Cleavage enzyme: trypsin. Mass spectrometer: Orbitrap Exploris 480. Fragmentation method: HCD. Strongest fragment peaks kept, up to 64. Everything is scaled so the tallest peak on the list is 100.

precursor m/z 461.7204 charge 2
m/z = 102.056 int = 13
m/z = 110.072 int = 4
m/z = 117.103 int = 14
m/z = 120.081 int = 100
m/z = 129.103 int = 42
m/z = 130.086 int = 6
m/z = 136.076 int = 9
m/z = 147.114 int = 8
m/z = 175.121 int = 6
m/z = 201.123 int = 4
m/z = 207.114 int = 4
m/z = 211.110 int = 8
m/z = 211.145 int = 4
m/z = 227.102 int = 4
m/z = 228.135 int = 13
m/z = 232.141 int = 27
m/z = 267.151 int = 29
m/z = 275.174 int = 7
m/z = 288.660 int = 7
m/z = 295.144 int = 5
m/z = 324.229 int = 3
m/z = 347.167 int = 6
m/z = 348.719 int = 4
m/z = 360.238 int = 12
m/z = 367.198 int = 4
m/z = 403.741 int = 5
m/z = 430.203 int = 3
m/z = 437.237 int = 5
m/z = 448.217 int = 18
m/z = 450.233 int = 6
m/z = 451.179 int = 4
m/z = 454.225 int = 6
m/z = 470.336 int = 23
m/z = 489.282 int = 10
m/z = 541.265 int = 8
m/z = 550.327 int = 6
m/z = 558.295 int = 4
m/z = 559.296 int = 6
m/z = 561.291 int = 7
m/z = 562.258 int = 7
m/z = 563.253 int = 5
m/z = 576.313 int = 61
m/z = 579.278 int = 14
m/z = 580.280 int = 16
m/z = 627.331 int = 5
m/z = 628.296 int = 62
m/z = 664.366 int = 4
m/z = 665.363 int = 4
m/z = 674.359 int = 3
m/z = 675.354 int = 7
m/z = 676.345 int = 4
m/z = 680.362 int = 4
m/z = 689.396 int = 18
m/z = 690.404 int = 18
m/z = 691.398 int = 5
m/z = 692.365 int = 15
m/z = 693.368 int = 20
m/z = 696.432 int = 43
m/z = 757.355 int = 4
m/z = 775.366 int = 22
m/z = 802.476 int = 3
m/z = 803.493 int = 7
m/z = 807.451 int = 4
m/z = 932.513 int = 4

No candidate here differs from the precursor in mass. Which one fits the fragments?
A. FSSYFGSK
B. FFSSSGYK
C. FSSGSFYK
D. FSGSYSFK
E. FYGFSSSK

B

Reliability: very high, 99%
Labelled peaks: {"immonium F": 120.081, "y1-H2O": 129.103, "y1-NH3": 130.086, "immonium Y": 136.076, "y1": 147.114, "a2": 267.151, "b2": 295.144, "y3": 367.198, "y4": 454.225, "y5": 541.265, "y6": 628.296, "y7-H2O": 757.355, "y7": 775.366}
Another precursor seems to contribute: KSSFELLSEGRK (3+), giving y3 360.238, b4 450.233, y4 489.282, y5 576.313, b5 579.278, y6 689.396, b6 692.365, y7 802.476